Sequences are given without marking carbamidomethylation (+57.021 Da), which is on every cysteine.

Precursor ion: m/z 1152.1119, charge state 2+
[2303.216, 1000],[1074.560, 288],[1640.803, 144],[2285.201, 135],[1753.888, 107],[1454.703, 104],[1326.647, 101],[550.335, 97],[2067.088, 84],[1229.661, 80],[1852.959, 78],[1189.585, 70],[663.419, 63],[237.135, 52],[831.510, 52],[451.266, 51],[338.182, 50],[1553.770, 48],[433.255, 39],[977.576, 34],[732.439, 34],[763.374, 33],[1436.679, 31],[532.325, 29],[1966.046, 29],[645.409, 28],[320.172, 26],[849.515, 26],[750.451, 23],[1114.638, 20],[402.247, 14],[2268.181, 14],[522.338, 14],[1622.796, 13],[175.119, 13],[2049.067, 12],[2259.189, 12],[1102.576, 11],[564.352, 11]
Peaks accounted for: 175.12 y1, 402.25 y3, 763.37 y6, 1074.56 y9, 1189.59 y10, 1326.65 y11, 1454.70 y12, 1553.77 y13, 1640.80 y14, 1753.89 y15, 1852.96 y16, 1966.05 y17, 2067.09 y18, 1102.58 y19++, 237.14 b2, 338.18 b3, 451.27 b4, 550.34 b5, 663.42 b6, 750.45 b7, 849.52 b8, 977.58 b9, 1114.64 b10, 1229.66 b11, 1622.80 y14-H2O, 2049.07 y18-H2O, 320.17 b3-H2O, 433.26 b4-H2O, 532.33 b5-H2O, 645.41 b6-H2O, 732.44 b7-H2O, 831.51 b8-H2O, 522.34 a5, 2303.22 precursor
Possible identities:
1) VHTIVISVQHDPTITMENLR - 99%
Elemental formula: C100H167N29O31S | Calculated monoisotopic mass: 2302.2104 Da | Share of listed intensity explained: 93% | Cleavages seen: 14 of 19 | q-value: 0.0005 | Protein: S-adenosylmethionine synthase (NEMVEDRAFT_v1g237177, A7SEP5) | Organism: Nematostella vectensis | Neutral mass: 2302.209 Da | Residues whose order the peaks leave open: P12-I14, T15-E17, N18-L19

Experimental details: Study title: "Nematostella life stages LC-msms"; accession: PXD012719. Sample: Nematostella vectensis. enzyme=trypsin. Tandem mass spectra were obtained on Q Exactive. Where isotope peaks gave a fragment's charge, it was converted to its singly charged m/z.